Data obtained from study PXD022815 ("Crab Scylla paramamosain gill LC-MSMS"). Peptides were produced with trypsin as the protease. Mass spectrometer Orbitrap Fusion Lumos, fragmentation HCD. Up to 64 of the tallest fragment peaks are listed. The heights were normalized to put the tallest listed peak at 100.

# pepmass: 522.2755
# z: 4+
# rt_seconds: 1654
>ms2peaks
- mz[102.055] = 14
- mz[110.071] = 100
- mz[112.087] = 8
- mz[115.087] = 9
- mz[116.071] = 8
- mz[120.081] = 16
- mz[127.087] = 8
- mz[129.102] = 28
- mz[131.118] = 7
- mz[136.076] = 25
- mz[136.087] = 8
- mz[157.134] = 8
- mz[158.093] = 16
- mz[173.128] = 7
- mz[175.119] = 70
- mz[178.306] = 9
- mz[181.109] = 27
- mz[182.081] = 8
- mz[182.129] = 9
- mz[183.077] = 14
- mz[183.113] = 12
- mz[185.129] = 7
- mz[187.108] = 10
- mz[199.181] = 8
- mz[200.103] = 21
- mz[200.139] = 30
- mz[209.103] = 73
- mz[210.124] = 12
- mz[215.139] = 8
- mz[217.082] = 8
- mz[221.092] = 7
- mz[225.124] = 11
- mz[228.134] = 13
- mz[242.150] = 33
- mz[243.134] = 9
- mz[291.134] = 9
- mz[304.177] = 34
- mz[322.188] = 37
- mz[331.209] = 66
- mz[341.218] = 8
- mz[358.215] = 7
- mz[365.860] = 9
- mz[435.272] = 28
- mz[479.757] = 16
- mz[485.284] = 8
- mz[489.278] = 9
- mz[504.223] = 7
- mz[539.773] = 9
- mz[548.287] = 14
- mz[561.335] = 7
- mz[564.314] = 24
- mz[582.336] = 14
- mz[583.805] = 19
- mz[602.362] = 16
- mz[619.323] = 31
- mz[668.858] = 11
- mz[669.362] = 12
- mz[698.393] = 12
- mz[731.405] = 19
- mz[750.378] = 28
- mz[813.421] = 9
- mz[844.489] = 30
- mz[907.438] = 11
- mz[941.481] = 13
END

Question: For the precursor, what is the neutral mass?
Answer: 2085.073 Da [(m/z − 1.00728) × 4].

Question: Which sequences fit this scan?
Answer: HALLEADVAAHQDRIDGVR, near certain, 99%

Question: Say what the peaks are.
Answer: immonium E at 102.055, immonium H at 110.071, immonium R-NH3 at 112.087, AL-CO internal at 157.134, y1-NH3 at 158.093, y1 at 175.119, a2 at 181.109, AL internal at 185.129, b2 at 209.103, LE-CO internal at 215.139, LE-H2O internal at 225.124, VAA internal at 242.150, LE internal at 243.134, b3-H2O at 304.177, b3 at 322.188, y3 at 331.209, y6++ at 358.215, y9+++ at 365.860, b4 at 435.272, y8++ at 479.757, y9-NH3++ at 539.773, y9++ at 548.287, b5 at 564.314, y10++ at 583.805, y11++ at 619.323, y12++ at 668.858, y12++ M+1 at 669.362, y6-NH3 at 698.393, b7 at 750.378, y7-NH3 at 813.421, y8-NH3 at 941.481

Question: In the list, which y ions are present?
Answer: y1, y3, y6, y8, y9, y10, y11 and y12.

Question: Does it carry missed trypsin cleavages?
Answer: 1: after R14.